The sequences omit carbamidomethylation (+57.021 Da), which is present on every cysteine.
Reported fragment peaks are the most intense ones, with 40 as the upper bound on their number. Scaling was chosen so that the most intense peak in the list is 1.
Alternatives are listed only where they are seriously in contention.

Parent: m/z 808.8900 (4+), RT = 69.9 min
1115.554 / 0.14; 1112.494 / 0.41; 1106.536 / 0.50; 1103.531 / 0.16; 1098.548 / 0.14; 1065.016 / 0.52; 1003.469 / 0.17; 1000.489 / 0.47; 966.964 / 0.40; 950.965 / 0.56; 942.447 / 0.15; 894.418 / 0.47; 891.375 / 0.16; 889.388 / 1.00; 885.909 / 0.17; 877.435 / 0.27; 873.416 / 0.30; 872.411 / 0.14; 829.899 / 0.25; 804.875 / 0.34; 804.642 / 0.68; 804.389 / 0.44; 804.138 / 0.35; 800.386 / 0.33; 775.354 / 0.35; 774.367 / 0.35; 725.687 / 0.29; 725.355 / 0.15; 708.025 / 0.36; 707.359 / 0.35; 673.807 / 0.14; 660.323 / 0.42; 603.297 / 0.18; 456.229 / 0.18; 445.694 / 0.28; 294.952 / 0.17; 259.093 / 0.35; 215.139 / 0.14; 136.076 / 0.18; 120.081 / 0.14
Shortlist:
  EEITMEHLEPHLQAEIVETIDNGFGHSR isolated at M+1 (90%)
Chemical formula: C139H215N39O48S | Bonds covered: 14 of 27 | Organism: Homo sapiens | Neutral mass: 3231.531 Da (M+1 peak)
Peak identities:
1115.554 / 0.14 [b19 2+]; 1112.494 / 0.41 [b9]; 1106.536 / 0.50 [b19-H2O 2+]; 1103.531 / 0.16 [y10]; 1098.548 / 0.14 [?]; 1065.016 / 0.52 [b18 2+]; 1003.469 / 0.17 [?]; 1000.489 / 0.47 [b17 2+]; 966.964 / 0.40 [?]; 950.965 / 0.56 [b16 2+]; 942.447 / 0.15 [b16-NH3 2+]; 894.418 / 0.47 [b15 2+]; 891.375 / 0.16 [?]; 889.388 / 1.00 [y8]; 885.909 / 0.17 [b15-NH3 2+]; 877.435 / 0.27 [?]; 873.416 / 0.30 [?]; 872.411 / 0.14 [?]; 829.899 / 0.25 [b14 2+]; 804.875 / 0.34 [?]; 804.642 / 0.68 [prec-NH3 4+ iso1]; 804.389 / 0.44 [prec-NH3 4+]; 804.138 / 0.35 [prec-H2O 4+]; 800.386 / 0.33 [?]; 775.354 / 0.35 [?]; 774.367 / 0.35 [y7]; 725.687 / 0.29 [?]; 725.355 / 0.15 [?]; 708.025 / 0.36 [?]; 707.359 / 0.35 [y19 3+]; 673.807 / 0.14 [b11 2+]; 660.323 / 0.42 [y6]; 603.297 / 0.18 [y5]; 456.229 / 0.18 [y4]; 445.694 / 0.28 [?]; 294.952 / 0.17 [?]; 259.093 / 0.35 [b2]; 215.139 / 0.14 [int. IT]; 136.076 / 0.18 [?]; 120.081 / 0.14 [imm. F]

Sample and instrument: The sample was obtained from Homo sapiens. Digestion enzyme: trypsin. Fragmentation was carried out by HCD.